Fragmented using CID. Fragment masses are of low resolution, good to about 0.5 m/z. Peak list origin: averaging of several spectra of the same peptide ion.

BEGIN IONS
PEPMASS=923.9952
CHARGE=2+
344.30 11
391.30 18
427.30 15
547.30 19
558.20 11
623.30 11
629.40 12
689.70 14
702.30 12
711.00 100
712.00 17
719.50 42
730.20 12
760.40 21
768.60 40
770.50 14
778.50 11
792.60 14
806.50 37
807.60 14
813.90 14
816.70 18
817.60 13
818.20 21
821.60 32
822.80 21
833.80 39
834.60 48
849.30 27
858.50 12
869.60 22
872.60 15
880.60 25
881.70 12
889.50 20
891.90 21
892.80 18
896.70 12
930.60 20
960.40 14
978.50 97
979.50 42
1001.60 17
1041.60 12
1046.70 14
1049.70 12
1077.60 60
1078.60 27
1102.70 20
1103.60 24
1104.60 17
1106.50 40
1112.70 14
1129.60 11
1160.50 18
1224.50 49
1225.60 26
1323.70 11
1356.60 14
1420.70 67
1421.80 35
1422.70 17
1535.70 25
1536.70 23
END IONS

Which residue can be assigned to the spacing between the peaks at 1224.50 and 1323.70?
Gap 99.20: valine (V), residue mass 99.07.

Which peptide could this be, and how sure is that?
LVVDPVM[Oxidation]VATSGDSLVTK
Conf.: 99%

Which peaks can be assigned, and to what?
427.30,b4
547.30,y5
623.30,b6
711.00,y14(2+)
719.50,y7
768.60,y15(2+)
770.50,b7
806.50,y8
807.60,y8+i
818.20,y16(2+)
869.60,b8
889.50,y9-H2O
978.50,y10
979.50,y10+i
1041.60,b10
1077.60,y11
1078.60,y11+i
1224.50,y12
1225.60,y12+i
1323.70,y13
1420.70,y14
1421.80,y14+i
1535.70,y15
1536.70,y15+i